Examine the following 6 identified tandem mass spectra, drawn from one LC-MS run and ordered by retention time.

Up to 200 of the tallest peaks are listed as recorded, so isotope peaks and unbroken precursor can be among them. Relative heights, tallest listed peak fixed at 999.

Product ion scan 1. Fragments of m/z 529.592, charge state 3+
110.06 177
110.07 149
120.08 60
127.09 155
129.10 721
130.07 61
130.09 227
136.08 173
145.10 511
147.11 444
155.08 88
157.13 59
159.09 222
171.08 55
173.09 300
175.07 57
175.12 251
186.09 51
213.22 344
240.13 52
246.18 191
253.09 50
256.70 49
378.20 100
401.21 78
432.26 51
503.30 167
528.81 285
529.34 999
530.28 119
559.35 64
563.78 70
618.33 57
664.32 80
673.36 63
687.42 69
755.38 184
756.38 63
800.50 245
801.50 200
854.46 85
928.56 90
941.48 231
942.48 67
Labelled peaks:
y1 +K 147.11
y2 +V 246.18
y3 +W 432.26
y4 +A 503.30
y5 +D 618.33
y6 +H 755.38
y6++ 378.20
y7 +V 854.46
y8 +S 941.48
y10++ +GQ 563.78
y12++ +SN 664.32
b2 +AT 173.09
y1-H2O 129.10
y1-NH3 130.09
b2-H2O 155.08
a2 145.10
internal SS 175.07
internal GQ 186.09
immonium H 110.07
immonium W 159.09
y6 M+1 756.38
y8 M+1 942.48
Candidate: ATSSNGQSVHDAWVK
ID confidence: 0.99
Other possibilities: -
Mods: none | Matched intensity: 53% | Bond coverage: 11 of 14 | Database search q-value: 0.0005 | Measured neutral mass: 1585.754 Da | Order taken from the database: A1-T2, S4-N5, G6-Q7

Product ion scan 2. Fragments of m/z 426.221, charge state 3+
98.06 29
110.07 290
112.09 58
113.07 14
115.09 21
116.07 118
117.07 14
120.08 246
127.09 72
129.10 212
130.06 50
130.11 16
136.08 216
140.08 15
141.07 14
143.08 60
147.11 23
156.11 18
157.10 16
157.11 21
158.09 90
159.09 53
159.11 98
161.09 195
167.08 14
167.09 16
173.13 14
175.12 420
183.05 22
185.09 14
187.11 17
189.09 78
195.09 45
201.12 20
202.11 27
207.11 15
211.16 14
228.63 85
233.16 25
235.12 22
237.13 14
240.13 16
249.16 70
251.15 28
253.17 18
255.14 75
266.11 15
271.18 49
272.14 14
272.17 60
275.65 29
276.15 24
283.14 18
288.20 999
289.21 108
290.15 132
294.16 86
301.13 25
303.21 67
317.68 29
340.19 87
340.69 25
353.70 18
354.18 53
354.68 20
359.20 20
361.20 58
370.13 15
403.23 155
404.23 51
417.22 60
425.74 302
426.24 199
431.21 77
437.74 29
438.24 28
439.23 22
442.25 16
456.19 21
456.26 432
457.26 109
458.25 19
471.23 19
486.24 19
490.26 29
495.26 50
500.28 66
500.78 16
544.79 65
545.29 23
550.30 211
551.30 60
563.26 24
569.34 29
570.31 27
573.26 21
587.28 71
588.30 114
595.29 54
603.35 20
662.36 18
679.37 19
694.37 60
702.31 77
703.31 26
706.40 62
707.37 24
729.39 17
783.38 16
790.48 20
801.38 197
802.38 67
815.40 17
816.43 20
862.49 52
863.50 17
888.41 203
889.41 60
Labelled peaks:
y1 +R 175.12
y2 +I 288.20
y3 +D 403.23
y4 +S 490.26
y5 +I 603.35
y7++ +RD 437.74
y8++ +D 495.26
y9++ +V 544.79
y10++ +S 588.30
b2 +TS 189.09
y1-H2O 157.11
y1-NH3 158.09
y2-NH3 271.18
a2 161.09
immonium R-NH3 112.09
y2 M+1 289.21
y3 M+1 404.23
y7++ M+1 438.24
y9++ M+1 545.29
Candidate: TSVDRDISDIR
ID confidence: 0.99
Other possibilities: -
Mods: none | Matched intensity: 31% | Bond coverage: 9 of 10 | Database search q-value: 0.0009 | Measured neutral mass: 1275.641 Da | Order taken from the database: R5-D6
Looks chimeric with: LYHGVHLPSPR (3+, m/z 425.90): y2 272.17, y3 359.20, y4 456.26, y5 569.34, b5 570.31, y6 706.40, y8 862.49

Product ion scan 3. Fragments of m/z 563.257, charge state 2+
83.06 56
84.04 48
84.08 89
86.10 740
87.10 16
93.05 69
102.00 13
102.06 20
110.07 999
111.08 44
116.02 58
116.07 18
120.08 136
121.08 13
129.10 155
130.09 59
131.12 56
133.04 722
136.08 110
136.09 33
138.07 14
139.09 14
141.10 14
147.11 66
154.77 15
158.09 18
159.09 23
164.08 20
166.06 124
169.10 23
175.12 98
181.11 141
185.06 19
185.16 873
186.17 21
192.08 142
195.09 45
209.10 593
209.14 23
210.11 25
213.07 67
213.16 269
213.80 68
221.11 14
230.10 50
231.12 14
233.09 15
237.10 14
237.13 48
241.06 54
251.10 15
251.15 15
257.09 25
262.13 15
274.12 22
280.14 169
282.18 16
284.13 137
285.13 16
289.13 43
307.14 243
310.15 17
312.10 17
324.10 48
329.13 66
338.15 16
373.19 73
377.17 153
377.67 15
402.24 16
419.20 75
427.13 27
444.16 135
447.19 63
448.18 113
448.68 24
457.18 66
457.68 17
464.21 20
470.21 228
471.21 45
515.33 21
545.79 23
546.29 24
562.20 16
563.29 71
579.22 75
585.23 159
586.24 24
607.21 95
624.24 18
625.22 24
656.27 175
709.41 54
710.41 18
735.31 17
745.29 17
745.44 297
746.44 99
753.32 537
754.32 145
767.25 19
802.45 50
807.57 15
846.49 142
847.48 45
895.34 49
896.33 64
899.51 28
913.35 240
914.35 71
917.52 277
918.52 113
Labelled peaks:
y1 +K 147.11
y2 +C[Carbamidomethyl] 307.14
y3 +Y 470.21
y4 +D 585.23
y5 +A 656.27
y6 +P 753.32
y6++ 377.17
y7 +C[Carbamidomethyl] 913.35
y7++ 457.18
b2 +VI 213.16
b3 +C[Carbamidomethyl] 373.19
y1-H2O 129.10
y1-NH3 130.09
y2-H2O 289.13
y6-H2O 735.31
y7-H2O 895.34
y7-NH3 896.33
y7-H2O++ 448.18
a2 185.16
internal PA-CO 141.10
internal PA 169.10
internal IC[Carbamidomethyl] 274.12
internal PAD 284.13
internal YC[Carbamidomethyl] 324.10
internal C[Carbamidomethyl]PA 329.13
internal C[Carbamidomethyl]PAD 444.16
internal PADY 447.19
internal PADYC[Carbamidomethyl] 607.21
immonium K-NH3 84.08
immonium L/I 86.10
immonium C(cam) 133.04
immonium Y 136.08
immonium L/I M+1 87.10
a2 M+1 186.17
internal PAD M+1 285.13
y6++ M+1 377.67
y7-H2O++ M+1 448.68
y7++ M+1 457.68
y3 M+1 471.21
y4 M+1 586.24
y6 M+1 754.32
y7 M+1 914.35
Candidate: VIC[Carbamidomethyl]PADYC[Carbamidomethyl]K
ID confidence: 0.85
Other possibilities: VLC[Carbamidomethyl]PADYC[Carbamidomethyl]K 0.15
Mods: carbamidomethylation on C3 and carbamidomethylation on C8 | Matched intensity: 55% | Bond coverage: 7 of 8 | Measured neutral mass: 1124.499 Da | Order taken from the database: V1-I2

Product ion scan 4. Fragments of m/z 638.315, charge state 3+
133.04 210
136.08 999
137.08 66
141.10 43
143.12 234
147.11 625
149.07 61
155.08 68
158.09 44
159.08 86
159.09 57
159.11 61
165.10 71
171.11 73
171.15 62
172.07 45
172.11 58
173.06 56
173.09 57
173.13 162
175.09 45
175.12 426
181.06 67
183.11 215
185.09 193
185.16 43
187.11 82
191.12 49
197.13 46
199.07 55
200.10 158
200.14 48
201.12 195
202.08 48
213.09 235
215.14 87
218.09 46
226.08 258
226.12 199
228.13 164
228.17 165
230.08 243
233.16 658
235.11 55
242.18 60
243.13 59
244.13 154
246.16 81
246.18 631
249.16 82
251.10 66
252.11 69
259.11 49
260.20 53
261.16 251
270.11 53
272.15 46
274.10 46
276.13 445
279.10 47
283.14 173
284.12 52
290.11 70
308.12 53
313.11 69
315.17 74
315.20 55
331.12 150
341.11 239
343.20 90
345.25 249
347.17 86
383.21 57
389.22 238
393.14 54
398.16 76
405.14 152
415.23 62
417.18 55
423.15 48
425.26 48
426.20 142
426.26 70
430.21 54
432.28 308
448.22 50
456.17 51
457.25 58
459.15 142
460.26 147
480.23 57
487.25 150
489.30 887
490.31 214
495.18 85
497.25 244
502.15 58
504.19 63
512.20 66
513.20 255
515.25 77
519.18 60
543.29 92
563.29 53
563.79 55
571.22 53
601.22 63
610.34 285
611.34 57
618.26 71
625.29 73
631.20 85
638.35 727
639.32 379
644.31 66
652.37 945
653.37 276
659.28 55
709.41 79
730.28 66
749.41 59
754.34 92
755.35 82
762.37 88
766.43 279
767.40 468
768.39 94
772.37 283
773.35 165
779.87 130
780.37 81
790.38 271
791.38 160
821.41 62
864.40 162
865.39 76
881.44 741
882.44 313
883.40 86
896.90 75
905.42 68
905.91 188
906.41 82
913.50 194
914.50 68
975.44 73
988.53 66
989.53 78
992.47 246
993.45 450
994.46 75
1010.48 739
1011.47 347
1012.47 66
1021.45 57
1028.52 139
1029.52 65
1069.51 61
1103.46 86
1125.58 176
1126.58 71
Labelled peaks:
y1 +K 147.11
y2 +V 246.18
y3 +V 345.25
y3++ 173.13
y4 +S 432.28
y5 +G 489.30
y6 +Y 652.37
y7 +D 767.40
y8 +N 881.44
y9 +E 1010.48
b2 +IF 261.16
b3 +Q 389.22
b4 +A 460.26
b8 790.38
y2-H2O 228.17
y8-NH3 864.40
y9-H2O 992.47
y9-NH3 993.45
y15-NH3++ 754.34
b5-H2O 543.29
b8-H2O 772.37
b8-NH3 773.35
a2 233.16
internal GI-CO 143.12
internal AT-H2O 155.08
internal SV-CO 159.11
internal GI 171.11
internal QA-CO 172.11
internal DG 173.06
internal AT 173.09
internal SV 187.11
internal QA 200.10
internal ND-CO 202.08
internal IE-CO 215.14
internal GSV-H2O 226.12
internal GGI 228.13
internal ND 230.08
internal IE 243.13
internal GSV 244.13
internal DY-CO 251.10
internal TDG 274.10
internal FQ 276.13
internal DY 279.10
internal YGS-H2O 290.11
internal YGS 308.12
internal TDGG 331.12
internal FQA 347.17
internal NDY 393.14
internal DYGS 423.15
internal FQAT 448.22
immonium Y 136.08
immonium Y M+1 137.08
y5 M+1 490.31
y6 M+1 653.37
b8 M+1 791.38
y8 M+1 882.44
y9-NH3 M+1 994.46
y9 M+1 1011.47
y9 M+2 1012.47
Candidate: IFQATDGGIENDYGSVVK
ID confidence: 0.99
Other possibilities: -
Mods: none | Matched intensity: 57% | Bond coverage: 13 of 17 | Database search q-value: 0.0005 | Measured neutral mass: 1911.923 Da | Order taken from the database: I1-F2, T5-G8

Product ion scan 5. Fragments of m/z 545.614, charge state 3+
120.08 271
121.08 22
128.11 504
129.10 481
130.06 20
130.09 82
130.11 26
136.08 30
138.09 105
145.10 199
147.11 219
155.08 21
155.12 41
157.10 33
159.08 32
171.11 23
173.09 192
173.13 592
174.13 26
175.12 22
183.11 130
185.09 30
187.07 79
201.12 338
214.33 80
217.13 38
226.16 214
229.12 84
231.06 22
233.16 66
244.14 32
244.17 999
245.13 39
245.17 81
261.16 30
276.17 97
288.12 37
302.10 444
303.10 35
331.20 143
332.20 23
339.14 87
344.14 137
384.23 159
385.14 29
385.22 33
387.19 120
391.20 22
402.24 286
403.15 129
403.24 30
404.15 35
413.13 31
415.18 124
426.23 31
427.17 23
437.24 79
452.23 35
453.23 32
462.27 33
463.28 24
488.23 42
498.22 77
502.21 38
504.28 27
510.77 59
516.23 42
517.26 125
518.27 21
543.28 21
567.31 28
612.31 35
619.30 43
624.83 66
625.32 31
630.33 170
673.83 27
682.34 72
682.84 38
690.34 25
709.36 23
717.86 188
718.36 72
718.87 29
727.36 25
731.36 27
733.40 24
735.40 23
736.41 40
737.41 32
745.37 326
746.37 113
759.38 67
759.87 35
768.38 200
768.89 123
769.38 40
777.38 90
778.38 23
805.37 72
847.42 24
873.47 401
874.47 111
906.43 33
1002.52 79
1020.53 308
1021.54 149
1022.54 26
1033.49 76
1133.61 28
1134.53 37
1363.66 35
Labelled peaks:
y1 +K 147.11
y2 +P 244.17
y3 +S 331.20
y4 +A 402.24
y5 +D 517.26
y7 +DI 745.37
y8 +K 873.47
y8++ 437.24
y9 +F 1020.53
y9++ 510.77
y10 +L 1133.61
y10++ 567.31
y11++ +D 624.83
y12 +D 1363.66
y12++ 682.34
y13++ +A 717.86
y14++ +T 768.38
b2 +VT 201.12
b4 +AD 387.19
b5 +D 502.21
y1-H2O 129.10
y1-NH3 130.09
y2-H2O 226.16
y3-H2O++ 157.10
y4-H2O 384.23
y7-H2O 727.36
y9-H2O 1002.52
y12-NH3++ 673.83
y14-H2O++ 759.38
b2-H2O 183.11
a2 173.13
internal TA-CO 145.10
internal TA-H2O 155.08
internal AS 159.08
internal TA 173.09
internal SP 185.09
internal AD 187.07
internal DL 229.12
internal DD 231.06
internal LF-CO 233.16
internal LF 261.16
internal FK 276.17
internal TAD 288.12
internal ADD 302.10
internal DDL 344.14
internal FKD 391.20
internal TADD 403.15
internal ADDL 415.18
internal DLFK 504.28
immonium F 120.08
immonium F M+1 121.08
y1-H2O M+1 130.11
a2 M+1 174.13
y2 M+1 245.17
internal ADD M+1 303.10
y3 M+1 332.20
y4 M+1 403.24
internal TADD M+1 404.15
y5 M+1 518.27
y11++ M+1 625.32
y12++ M+1 682.84
y13++ M+1 718.36
y7 M+1 746.37
y14++ M+1 768.89
y8 M+1 874.47
y9 M+1 1021.54
y9 M+2 1022.54
Candidate: VTADDLFKDIDASPK
ID confidence: 0.99
Other possibilities: -
Mods: none | Matched intensity: 79% | Bond coverage: 13 of 14 | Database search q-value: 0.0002 | Measured neutral mass: 1633.820 Da | Order taken from the database: D9-I10

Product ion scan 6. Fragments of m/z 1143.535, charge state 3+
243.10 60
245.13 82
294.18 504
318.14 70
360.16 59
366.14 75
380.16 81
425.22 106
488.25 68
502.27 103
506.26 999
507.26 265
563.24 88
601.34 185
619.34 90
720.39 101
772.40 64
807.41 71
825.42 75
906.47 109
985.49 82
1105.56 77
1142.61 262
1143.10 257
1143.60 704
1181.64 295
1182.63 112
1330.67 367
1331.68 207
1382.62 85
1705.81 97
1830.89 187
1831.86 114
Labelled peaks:
y2 +FK 294.18
y4 +PD 506.26
y5 +L 619.34
y6 +T 720.39
y7 +W 906.47
y9 +AQ 1105.56
y11 +PQ 1330.67
y14 +TC[Carbamidomethyl]N 1705.81
b3 +MFT 380.16
b13 1382.62
y4-H2O 488.25
y5-H2O 601.34
internal PGY 318.14
internal PDF 360.16
y4 M+1 507.26
y11 M+1 1331.68
Candidate: MFTC[Carbamidomethyl]APGYLAVGNPMITC[Carbamidomethyl]NPQAQWTLPDFK
ID confidence: 0.90
Other possibilities: -
Mods: carbamidomethylation on C4 and carbamidomethylation on C18 | Matched intensity: 55% | Bond coverage: 10 of 29 | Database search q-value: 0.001 | Measured neutral mass: 3427.583 Da | Order taken from the database: M1-T3, C4-N13, P14-I16, T17-N19, P20-Q21, A22-Q23, P27-D28, F29-K30

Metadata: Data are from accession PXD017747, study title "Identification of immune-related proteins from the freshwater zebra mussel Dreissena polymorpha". Sample source (organism): Dreissena polymorpha. The protein sample was treated with trypsin for digestion. The spectra were recorded on Q Exactive HF.